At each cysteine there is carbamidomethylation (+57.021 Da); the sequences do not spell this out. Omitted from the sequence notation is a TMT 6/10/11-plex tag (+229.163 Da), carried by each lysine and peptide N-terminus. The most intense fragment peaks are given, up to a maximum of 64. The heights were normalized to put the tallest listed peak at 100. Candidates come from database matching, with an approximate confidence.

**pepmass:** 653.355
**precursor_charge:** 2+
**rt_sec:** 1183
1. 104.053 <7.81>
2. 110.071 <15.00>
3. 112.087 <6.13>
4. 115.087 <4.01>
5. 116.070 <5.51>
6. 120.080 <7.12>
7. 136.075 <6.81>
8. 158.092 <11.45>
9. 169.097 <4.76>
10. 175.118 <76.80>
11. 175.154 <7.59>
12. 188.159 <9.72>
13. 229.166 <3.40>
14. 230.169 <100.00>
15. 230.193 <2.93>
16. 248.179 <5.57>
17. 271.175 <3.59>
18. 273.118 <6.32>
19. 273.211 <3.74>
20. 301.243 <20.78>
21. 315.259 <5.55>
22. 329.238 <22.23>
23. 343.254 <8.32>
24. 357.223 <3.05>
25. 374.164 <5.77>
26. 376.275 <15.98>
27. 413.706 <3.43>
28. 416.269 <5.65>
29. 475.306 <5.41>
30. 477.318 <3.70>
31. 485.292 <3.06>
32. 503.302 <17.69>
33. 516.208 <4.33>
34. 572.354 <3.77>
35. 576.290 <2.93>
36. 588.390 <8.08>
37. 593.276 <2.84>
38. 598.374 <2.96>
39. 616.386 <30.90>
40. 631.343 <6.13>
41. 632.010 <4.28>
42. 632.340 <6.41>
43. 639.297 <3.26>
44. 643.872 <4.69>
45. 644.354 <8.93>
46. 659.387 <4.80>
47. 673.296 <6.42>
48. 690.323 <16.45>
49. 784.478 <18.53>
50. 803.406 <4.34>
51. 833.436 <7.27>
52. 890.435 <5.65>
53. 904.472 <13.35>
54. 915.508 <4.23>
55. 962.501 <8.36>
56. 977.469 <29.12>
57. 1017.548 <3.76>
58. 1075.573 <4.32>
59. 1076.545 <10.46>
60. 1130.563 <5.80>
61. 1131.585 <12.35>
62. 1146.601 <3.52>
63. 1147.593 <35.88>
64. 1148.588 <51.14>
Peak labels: 104.053 immonium M, 112.087 immonium R-NH3, 158.092 y1-NH3, 169.097 internal PA, 175.118 y1, 230.169 whole tag, 273.118 y2-NH3, 301.243 a1, 329.238 b1, 374.164 y3-NH3, 416.269 b2, 475.306 a3, 485.292 b3-H2O, 503.302 b3, 516.208 internal PAMTD, 588.390 a4, 593.276 y5, 598.374 b4-H2O, 616.386 b4, 644.354 parent-H2O++, 673.296 y6-NH3, 690.323 y6, 784.478 b6, 803.406 y7, 890.435 y8, 915.508 b7, 977.469 y9, 1131.585 b9
Proposed peptide: VSSLPAMTDR, probability 99%
PTMs: only the fixed ones
Elemental formula: C52[13C]4H97N14[15N]O18S
Backbone bonds with an ion: 8 of 9
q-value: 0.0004
From protein: Mediator of RNA polymerase II transcription subunit 1 (MED1, E1BUI5)
Position in protein: 72-81

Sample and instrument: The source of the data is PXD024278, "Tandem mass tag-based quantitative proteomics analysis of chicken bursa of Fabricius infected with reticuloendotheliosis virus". The sample was obtained from Gallus gallus. Conditions of this sample: strain: specific-pathogen-free chicken; material: bursa of Fabricius; fraction: 5. Protease for the digest: trypsin. The peptide ions were fragmented by HCD; the mass spectrometer was Q Exactive Plus.